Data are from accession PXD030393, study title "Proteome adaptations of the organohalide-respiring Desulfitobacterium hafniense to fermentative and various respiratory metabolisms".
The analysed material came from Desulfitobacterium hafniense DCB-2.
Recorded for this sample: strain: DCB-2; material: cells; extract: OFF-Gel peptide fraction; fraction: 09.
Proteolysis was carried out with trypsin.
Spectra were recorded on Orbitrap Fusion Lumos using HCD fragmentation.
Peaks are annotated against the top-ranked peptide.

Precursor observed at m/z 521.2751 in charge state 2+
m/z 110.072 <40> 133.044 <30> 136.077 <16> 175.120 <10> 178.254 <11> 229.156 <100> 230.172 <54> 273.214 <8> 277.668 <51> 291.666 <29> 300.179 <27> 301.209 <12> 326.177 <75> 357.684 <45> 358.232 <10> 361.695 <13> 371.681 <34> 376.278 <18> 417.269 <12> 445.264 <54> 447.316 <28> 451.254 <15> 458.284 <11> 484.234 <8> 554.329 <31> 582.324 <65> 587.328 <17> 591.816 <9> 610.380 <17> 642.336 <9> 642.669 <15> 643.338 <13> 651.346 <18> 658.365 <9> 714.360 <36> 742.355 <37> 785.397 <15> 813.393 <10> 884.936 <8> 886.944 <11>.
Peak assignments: 229.156 is y2 +PL, 301.209 is b1 +(tmt)-A, 358.232 is b2 +G, 445.264 is b3 +S, 582.324 is b4 +H, 291.666 is b4 2+, 742.355 is b5 +C(cam), 371.681 is b5 2+, 813.393 is b6 +A, 273.214 is a1, 417.269 is a3, 554.329 is a4, 714.360 is a5, 785.397 is a6, 110.072 is imm H, 133.044 is imm C(cam), 230.172 is cleaved tag
Putative peptide: (tmt)-AGSHC(cam)APL
Reliability: 0.98
Close rivals: nothing close
Modified residues: a TMT 6/10/11-plex tag on the N-terminus and carbamidomethylation on C5 | Chemical formula: C41[13C]4H73N12[15N]O13S | Calculated mass: 1040.5276 Da | Protein match: cysteine desulfurase (Dhaf_3910, B8FSD7) | Residues: 327-334 | Cleavage: one end was not made by the enzyme | Residues the ladder does not order: P7-L8